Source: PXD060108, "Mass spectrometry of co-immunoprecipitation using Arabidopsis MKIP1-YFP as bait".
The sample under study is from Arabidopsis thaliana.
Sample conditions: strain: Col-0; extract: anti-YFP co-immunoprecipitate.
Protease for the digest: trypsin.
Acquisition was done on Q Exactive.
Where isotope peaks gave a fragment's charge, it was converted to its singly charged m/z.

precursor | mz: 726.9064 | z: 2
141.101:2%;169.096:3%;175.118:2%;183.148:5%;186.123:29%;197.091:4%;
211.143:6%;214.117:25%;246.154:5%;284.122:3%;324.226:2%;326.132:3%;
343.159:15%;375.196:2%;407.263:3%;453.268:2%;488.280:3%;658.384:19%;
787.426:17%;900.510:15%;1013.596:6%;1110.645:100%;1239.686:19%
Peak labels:
| m/z | ion |
|---|---|
| 175.118 | y1 +R |
| 246.154 | y2 +A |
| 375.196 | y3 +E |
| 488.280 | y4 +L |
| 658.384 | y6 +GL |
| 787.426 | y7 +E |
| 900.510 | y8 +L |
| 1013.596 | y9 +L |
| 1110.645 | y10 +P |
| 1239.686 | y11 +E |
| 214.117 | b2 +NV |
| 343.159 | b3 +E |
| 197.091 | b2-NH3 |
| 326.132 | b3-NH3 |
| 186.123 | a2 |
| 183.148 | internal PL-CO |
| 211.143 | internal PL |
| 324.226 | internal PLL |
| 453.268 | internal EPLL |
Shortlist: {"NVEPLLEGLLEAR": "99%"}
PTMs: none
Molecular formula: C64H109N17O21
Matched intensity: 96%
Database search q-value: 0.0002
Precursor neutral mass: 1451.798 Da